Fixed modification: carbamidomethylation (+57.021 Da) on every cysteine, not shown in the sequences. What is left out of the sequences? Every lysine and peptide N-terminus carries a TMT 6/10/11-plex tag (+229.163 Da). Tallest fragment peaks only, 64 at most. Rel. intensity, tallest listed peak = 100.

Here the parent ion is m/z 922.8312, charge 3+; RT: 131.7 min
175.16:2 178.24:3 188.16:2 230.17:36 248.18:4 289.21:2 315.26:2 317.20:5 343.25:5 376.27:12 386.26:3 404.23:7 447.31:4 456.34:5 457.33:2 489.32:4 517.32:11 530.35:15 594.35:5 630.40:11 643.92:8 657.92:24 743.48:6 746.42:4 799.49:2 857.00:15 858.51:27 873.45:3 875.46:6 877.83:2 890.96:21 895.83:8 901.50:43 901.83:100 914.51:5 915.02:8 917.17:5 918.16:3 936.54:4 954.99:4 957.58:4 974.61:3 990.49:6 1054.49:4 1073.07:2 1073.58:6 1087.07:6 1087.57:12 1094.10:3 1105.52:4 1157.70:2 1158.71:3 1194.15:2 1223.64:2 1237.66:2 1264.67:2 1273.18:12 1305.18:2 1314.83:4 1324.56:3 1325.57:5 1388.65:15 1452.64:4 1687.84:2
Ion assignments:
376.27,y1
447.31,y2
594.35,y3
1054.49,y7
1452.64,y10
954.99,y12++
317.20,b1
404.23,b2
517.32,b3
630.40,b4
743.48,b5
858.51,b6
957.58,b7
1314.83,b8
657.92,b8++
799.49,b10++
857.00,b11++
914.51,b12++
1087.07,b15++
530.35,y3-CH4SO
746.42,y5-CH4SO
875.46,y6-CH4SO
990.49,y7-CH4SO
1105.52,y8-CH4SO
1388.65,y10-CH4SO
289.21,a1
489.32,a3
901.50,parent-CH4SO+++
230.17,intact tag
901.83,parent-CH4SO+++ isotope
915.02,b12++ isotope
1087.57,b15++ isotope
Leading candidate: SSILLDVKPWDDETDM[+15.9949]AK
Certainty: 99%
PTMs: oxidation on M16
Elemental formula: C114[13C]12H203N24[15N]3O39S
Monoisotopic mass: 2765.4766 Da
Bond coverage: 14 of 17
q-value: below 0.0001
Organism: Felis catus
Observed mass: 2765.472 Da
Stretches of unproven order: P9-W10, E13-D15

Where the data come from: The material is from Felis catus. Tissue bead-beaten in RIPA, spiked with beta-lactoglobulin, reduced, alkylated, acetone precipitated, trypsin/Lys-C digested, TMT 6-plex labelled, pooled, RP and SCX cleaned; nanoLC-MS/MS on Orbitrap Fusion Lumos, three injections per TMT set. Conditions of this sample: material: kidney cortex. Digestion protease: trypsin. The peptides were measured on Orbitrap Fusion Lumos.